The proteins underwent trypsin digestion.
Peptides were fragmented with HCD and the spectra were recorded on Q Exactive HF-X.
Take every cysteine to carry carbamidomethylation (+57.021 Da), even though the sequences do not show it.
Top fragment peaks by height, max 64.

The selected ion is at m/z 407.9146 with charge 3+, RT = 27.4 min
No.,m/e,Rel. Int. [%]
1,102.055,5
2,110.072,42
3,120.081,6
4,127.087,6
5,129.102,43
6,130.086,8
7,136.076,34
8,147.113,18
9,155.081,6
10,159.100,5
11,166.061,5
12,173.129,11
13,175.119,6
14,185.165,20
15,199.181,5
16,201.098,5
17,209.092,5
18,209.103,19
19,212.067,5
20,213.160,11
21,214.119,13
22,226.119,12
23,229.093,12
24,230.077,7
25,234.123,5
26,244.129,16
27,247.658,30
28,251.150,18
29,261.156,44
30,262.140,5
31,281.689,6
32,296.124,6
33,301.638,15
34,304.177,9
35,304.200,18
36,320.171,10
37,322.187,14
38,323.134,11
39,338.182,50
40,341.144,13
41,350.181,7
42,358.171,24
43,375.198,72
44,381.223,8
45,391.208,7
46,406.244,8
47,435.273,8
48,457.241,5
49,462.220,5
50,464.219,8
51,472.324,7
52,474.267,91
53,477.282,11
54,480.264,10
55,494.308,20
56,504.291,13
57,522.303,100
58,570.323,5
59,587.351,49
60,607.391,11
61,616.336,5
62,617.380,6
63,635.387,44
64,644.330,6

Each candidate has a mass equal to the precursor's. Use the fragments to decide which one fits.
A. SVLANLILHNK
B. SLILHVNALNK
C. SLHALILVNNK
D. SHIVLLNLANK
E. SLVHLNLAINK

C (SLHALILVNNK). b and y ions with a match: 2 for A, 2 for B, 8 for C, 3 for D and 2 for E.

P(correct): 99%
Annotation:
- 110.072: imm H
- 129.102: y1-H2O
- 130.086: y1-NH3
- 147.113: y1
- 173.129: a2
- 185.165: int. LV-CO
- 201.098: int. NN-CO
- 209.103: int. HA
- 213.160: int. LV
- 214.119: int. VN
- 229.093: int. NN
- 244.129: y2-NH3
- 251.150: int. LH
- 261.156: y2
- 320.171: b3-H2O
- 322.187: int. LHA
- 338.182: b3
- 358.171: y3-NH3
- 375.198: y3
- 391.208: b4-H2O
- 435.273: int. LHAL
- 457.241: y4-NH3
- 474.267: y4
- 494.308: a5
- 504.291: b5-H2O
- 522.303: b5
- 570.323: y5-NH3
- 587.351: y5
- 607.391: a6
- 617.380: b6-H2O
- 635.387: b6